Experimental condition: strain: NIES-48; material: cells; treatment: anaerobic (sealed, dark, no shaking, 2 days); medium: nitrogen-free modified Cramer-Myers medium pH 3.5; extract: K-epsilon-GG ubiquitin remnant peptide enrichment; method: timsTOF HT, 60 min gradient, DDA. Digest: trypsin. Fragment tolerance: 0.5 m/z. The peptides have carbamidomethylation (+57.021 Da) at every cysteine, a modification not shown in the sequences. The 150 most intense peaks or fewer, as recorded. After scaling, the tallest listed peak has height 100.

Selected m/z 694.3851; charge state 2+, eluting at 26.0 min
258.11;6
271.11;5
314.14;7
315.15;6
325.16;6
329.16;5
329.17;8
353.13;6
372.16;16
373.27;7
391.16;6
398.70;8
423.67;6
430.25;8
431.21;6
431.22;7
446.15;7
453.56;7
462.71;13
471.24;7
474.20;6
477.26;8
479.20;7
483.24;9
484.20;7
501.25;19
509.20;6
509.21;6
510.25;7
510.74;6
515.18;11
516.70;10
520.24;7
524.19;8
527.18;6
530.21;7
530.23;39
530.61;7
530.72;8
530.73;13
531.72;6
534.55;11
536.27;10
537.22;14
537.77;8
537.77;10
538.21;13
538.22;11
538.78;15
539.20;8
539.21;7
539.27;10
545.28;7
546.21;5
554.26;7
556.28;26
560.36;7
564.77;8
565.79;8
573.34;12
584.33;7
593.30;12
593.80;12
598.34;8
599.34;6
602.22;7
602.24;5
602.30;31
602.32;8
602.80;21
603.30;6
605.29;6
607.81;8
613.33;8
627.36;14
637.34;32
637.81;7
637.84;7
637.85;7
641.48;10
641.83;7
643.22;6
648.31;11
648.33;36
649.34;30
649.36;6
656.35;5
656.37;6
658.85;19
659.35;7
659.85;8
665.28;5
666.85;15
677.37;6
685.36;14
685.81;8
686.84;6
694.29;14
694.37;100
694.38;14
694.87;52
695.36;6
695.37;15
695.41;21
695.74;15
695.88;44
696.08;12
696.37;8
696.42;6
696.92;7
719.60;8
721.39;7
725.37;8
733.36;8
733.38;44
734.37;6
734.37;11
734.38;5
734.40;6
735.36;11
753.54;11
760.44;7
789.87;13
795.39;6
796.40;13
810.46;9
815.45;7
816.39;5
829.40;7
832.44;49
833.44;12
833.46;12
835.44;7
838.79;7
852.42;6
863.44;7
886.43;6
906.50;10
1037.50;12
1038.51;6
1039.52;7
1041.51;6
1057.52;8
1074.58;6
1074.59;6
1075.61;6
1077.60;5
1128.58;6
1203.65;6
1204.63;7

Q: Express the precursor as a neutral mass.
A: The neutral mass is 1386.756 Da, from (m/z − 1.00728) × 2.

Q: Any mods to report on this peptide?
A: Yes, list a diglycine remnant of ubiquitin on K4.

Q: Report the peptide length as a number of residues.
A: It has 11 residues.

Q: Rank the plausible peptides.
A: ALEK(+114.04)VCAELIK
P(correct): 99%

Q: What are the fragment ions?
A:
ion	m/z
y7	832.44
y6	733.38
b5-H2O	637.34
y9^2	602.30
b4	556.28
y10^2	658.85
parent-H2O^2	685.36
y5	573.34
y7 iso1	833.44
b3	314.14
y6 iso1	734.37
y8	1074.59
y9	1203.65
b7	886.43
b9	1128.58

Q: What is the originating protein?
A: 40S small subunit ribosomal protein uS10 (A0A7L5NSX9), residues 33 to 43.